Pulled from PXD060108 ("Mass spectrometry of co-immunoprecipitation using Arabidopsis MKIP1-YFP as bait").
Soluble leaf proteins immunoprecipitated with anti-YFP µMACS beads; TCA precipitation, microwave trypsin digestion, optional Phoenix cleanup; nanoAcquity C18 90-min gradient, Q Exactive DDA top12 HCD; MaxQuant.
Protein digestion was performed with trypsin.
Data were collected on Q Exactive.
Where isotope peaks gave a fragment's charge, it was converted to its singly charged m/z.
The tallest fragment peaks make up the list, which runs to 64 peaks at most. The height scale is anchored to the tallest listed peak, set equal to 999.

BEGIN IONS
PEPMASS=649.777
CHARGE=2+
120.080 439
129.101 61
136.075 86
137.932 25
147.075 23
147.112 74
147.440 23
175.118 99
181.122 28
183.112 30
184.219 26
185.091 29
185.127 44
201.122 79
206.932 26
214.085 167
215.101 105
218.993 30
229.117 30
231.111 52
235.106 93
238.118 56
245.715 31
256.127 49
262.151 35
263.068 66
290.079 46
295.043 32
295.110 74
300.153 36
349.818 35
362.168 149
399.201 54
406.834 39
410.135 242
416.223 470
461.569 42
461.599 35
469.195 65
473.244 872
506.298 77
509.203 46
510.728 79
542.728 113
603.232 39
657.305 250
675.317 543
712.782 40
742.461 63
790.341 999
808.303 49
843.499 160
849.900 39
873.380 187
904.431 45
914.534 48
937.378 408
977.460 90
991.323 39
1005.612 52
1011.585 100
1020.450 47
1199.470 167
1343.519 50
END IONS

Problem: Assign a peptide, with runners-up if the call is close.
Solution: VDFM[Oxidation]DW[Oxidation]GPGSR
Confidence: very likely, 90%
Not ruled out: none found

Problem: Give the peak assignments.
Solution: 175.118: y1; 262.151: y2; 416.223: y4; 473.244: y5; 675.317: y6; 790.341: y7; 937.378: y8; 469.195: y8++; 542.728: y9++; 1199.470: y10; 215.101: b2; 362.168: b3; 509.203: b4; 657.305: y6-H2O; 873.380: y8-CH4SO; 1020.450: y9-CH4SO; 510.728: y9-CH4SO++; 263.068: internal-M[Oxidation]D; 295.110: internal-FM[Oxidation]; 410.135: internal-DFM[Oxidation]; 120.080: immonium F